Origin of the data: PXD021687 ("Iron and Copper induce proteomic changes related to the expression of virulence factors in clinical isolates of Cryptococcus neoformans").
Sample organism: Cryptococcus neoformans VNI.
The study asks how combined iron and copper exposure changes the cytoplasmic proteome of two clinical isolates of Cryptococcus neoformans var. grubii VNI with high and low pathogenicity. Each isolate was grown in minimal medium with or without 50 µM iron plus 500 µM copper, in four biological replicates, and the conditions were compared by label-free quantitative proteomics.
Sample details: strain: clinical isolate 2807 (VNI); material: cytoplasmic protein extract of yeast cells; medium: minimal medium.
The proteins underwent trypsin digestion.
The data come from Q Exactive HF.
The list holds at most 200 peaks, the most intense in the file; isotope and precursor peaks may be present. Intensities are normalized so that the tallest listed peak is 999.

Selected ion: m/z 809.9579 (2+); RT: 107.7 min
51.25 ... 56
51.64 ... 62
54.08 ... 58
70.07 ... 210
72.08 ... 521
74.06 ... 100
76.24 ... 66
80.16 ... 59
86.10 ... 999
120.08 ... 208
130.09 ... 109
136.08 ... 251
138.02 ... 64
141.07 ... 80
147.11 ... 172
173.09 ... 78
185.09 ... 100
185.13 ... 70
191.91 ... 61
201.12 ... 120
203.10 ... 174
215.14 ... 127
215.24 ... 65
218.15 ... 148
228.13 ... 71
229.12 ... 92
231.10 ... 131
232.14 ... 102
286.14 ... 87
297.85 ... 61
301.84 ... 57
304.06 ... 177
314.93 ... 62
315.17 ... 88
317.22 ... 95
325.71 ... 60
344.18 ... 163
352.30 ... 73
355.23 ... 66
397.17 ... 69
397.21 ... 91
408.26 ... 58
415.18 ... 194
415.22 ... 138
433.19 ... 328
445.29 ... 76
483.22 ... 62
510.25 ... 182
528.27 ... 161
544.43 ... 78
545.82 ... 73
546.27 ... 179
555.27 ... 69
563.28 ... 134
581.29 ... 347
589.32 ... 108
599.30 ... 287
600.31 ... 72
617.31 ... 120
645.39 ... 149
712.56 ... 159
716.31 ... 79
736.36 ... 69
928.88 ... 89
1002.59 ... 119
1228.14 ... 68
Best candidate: TTTELAPFLGGTLVAK
Match confidence: 0.99
Modified residues: none
Error: +2.1 ppm
Backbone bonds with an ion: 8 of 15
Order not fixed by the main ion series: T3-E4, P7-L9, G10-L13
Matched peaks:
70.07	Imm-P
72.08	Imm-V
74.06	a1
86.10	Imm-L/I
120.08	Imm-F
130.09	y1-NH3
147.11	y1
185.09	b2-H2O
185.13	int LA
201.12	y2-NH3
203.10	b2
215.14	int TL
218.15	y2
228.13	int LGG
231.10	int TE
286.14	b3-H2O
317.22	y3
344.18	int TEL
415.18	b4-H2O
415.22	int TELA
433.19	b4
528.27	b5-H2O
546.27	b5
589.32	a6
599.30	b6-H2O
600.31	b6-H2O isotope
617.31	b6
645.39	y7
1002.59	y10